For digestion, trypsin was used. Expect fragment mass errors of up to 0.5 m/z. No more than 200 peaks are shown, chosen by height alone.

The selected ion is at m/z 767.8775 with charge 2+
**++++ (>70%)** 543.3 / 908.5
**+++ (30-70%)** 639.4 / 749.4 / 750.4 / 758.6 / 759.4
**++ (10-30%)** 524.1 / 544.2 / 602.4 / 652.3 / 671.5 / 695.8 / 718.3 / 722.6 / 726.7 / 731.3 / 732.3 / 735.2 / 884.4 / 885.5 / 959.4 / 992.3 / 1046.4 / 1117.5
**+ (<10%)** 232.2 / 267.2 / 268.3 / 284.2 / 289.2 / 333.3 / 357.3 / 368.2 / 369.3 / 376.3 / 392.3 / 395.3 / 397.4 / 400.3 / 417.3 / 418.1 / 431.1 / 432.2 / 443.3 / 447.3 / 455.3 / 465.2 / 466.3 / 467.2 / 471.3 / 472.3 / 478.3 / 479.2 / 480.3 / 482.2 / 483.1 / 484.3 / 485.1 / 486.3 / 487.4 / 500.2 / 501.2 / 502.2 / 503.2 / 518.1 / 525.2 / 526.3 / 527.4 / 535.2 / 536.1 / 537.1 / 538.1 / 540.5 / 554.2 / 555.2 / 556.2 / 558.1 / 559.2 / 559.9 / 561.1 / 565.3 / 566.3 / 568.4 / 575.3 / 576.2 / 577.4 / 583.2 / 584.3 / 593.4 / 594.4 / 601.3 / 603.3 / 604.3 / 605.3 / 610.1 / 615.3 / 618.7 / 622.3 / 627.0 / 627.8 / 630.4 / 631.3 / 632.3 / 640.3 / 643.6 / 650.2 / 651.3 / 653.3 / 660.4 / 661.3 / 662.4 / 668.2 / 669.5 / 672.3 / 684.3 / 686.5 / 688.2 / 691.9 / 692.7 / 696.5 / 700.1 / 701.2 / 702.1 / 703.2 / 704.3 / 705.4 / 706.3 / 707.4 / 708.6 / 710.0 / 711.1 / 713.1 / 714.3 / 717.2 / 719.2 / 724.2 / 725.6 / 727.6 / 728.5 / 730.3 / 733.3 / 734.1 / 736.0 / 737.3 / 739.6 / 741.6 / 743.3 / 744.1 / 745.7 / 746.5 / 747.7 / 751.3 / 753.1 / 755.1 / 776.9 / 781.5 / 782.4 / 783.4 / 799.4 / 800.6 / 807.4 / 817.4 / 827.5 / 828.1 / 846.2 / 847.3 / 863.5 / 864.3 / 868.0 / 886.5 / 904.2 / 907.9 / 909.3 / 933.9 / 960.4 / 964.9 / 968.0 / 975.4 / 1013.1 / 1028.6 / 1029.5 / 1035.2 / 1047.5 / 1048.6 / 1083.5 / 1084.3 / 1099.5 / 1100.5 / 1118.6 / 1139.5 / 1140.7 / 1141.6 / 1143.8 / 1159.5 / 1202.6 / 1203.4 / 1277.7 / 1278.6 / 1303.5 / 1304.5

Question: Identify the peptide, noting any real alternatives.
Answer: GSLC[Carbamidomethyl]ASC[Carbamidomethyl]QKPITGR (firm)

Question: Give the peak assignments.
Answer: y(5) 543.3, y(6) 671.5, y(7) 799.4, y(8) 959.4, y(9) 1046.4, y(10) 1117.5, y(11)^2+ 639.4, y(12)^2+ 695.8, b(4) 418.1, b(8) 864.3, b(9) 992.3, b(11) 1202.6, b(12) 1303.5, b(12)^2+ 652.3, y(10)-H2O 1099.5, b(6)-H2O 558.1, b(7)-H2O 718.3, b(8)-H2O 846.2, b(9)-NH3 975.4, precursor-H2O^2+ 758.6, y(5) M+1 544.2, y(6) M+1 672.3, b(7)-H2O M+1 719.2, y(7) M+1 800.6, y(8) M+1 960.4, y(9) M+1 1047.5, y(10) M+1 1118.6, b(11) M+1 1203.4, b(12) M+1 1304.5

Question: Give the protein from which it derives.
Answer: Paxillin (CGI_10022346, K1QUU3), residues 490 to 503 (not unique: other genes encoding it, 4).